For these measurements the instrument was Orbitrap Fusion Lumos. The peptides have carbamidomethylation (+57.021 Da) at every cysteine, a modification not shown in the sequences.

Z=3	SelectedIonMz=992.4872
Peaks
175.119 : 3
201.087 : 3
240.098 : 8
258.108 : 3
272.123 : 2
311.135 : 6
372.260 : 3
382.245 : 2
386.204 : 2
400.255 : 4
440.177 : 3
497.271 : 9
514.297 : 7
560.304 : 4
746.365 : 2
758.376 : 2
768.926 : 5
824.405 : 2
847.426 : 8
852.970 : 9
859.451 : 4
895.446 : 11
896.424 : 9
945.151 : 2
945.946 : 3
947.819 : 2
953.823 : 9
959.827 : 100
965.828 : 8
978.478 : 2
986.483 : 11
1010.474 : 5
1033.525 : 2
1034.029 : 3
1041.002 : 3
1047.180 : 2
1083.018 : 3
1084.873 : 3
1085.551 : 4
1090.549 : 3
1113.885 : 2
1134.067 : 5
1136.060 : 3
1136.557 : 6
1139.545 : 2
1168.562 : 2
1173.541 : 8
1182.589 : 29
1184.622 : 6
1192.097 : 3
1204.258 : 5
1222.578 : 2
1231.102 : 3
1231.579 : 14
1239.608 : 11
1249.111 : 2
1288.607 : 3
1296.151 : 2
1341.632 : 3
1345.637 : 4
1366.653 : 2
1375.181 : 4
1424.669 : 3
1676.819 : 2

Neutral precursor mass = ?
From (m/z − 1.00728) × 3 we get 2974.440 Da.

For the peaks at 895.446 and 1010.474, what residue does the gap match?
The peaks are 115.028 apart, matching aspartate (D) with residue mass 115.027.

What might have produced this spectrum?
KGTINPSNSSVVPVRVS(+79.97)YDASSSTSTVR, probability 99%

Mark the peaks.
y1: 175.119
y8: 824.405
y9: 895.446
y10: 1010.474
y11: 1173.541
y16(2+): 896.424
y17(2+): 945.946
y21(2+): 1139.545
y23(2+): 1231.579
y24(2+): 1288.607
b4: 400.255
b5: 514.297
b10: 986.483
b11: 1085.551
b12: 1184.622
b15(2+): 768.926
b19(2+): 1041.002
y13-H3PO4: 1341.632
y16-H3PO4(2+): 847.426
y20-H3PO4(2+): 1033.525
y21-H3PO4(2+): 1090.549
y22-H3PO4(2+): 1134.067
y23-H3PO4(2+): 1182.589
y23-H2O(2+): 1222.578
y24-H3PO4(2+): 1239.608
y25-H3PO4(2+): 1296.151
y27-H3PO4(2+): 1375.181
b4-H2O: 382.245
b5-NH3: 497.271
b17-H3PO4(2+): 852.970
a4: 372.260
parent-H3PO4(3+): 959.827
int GTIN: 386.204
y20-H3PO4(2+) M+1: 1034.029

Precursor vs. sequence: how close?
theoretical_mz=992.4872; error=0.0 ppm.

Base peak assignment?
m/z 959.827 is labelled parent-H3PO4(3+), which refers to the whole peptide after loss of phosphoric acid.